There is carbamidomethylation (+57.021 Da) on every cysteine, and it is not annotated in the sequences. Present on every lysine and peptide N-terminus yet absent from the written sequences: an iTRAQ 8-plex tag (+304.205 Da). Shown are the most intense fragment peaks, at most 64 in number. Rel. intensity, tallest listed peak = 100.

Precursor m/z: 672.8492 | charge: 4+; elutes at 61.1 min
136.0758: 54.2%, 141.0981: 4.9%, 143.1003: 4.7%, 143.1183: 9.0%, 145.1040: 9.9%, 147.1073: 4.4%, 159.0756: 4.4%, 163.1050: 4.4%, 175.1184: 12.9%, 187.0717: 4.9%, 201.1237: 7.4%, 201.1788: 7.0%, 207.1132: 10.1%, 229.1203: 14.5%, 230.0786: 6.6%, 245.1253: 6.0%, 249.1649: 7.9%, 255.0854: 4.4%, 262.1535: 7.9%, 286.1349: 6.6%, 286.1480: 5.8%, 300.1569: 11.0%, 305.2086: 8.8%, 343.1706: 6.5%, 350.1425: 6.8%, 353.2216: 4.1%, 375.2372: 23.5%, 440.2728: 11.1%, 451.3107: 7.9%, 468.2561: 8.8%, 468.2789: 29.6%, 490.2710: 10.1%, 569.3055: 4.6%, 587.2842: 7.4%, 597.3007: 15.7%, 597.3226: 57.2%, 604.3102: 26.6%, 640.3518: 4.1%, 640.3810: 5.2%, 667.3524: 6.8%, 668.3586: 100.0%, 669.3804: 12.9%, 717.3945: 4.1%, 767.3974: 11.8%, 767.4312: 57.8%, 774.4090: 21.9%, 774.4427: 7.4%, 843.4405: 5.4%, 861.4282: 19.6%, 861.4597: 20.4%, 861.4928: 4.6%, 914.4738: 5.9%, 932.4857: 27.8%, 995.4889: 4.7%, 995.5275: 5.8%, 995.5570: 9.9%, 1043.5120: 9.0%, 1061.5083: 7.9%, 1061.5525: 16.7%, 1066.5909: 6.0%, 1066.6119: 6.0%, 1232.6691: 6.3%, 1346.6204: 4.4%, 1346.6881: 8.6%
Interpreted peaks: 136.0758 is immonium Y, 159.0756 is int(AS), 175.1184 is y1, 187.0717 is int(DA), 201.1237 is int(LS), 229.1203 is int(ID), 230.0786 is int(ND), 245.1253 is y2-NH3, 262.1535 is y2, 300.1569 is int(EAV), 375.2372 is y3, 468.2789 is b1, 490.2710 is y4, 587.2842 is y5-NH3, 597.3226 is b2, 604.3102 is y5, 640.3518 is a3, 668.3586 is b3, 717.3945 is y6, 767.4312 is b4, 774.4090 is y7, 843.4405 is y8-H2O, 861.4597 is y8, 914.4738 is y9-H2O, 932.4857 is y9, 995.5275 is b6, 1043.5120 is y10-H2O, 1061.5083 is y10, 1066.5909 is b7, 1346.6881 is y13
Peptide candidates:
1. YEAVIDAYLDGLEASGLNDLSR (prob. 99%)
Modifications: only the fixed ones | Molecular formula: C111[13C]7H186N29[15N]O41 | Mass error: +3.0 ppm | Protein: Uncharacterized protein (Ahy_A04g017076, A0A445D9V9) | Position in protein: 240-261 | Organism: Arachis hypogaea

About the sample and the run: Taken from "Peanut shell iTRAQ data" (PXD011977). organism=Arachis hypogaea. The sample: run type: fraction series; material: shell; extract: high-pH reversed-phase peptide fraction; itraq channels: mixed treatment conditions. Digestion of the proteins employed trypsin. Spectra were acquired on TripleTOF 5600.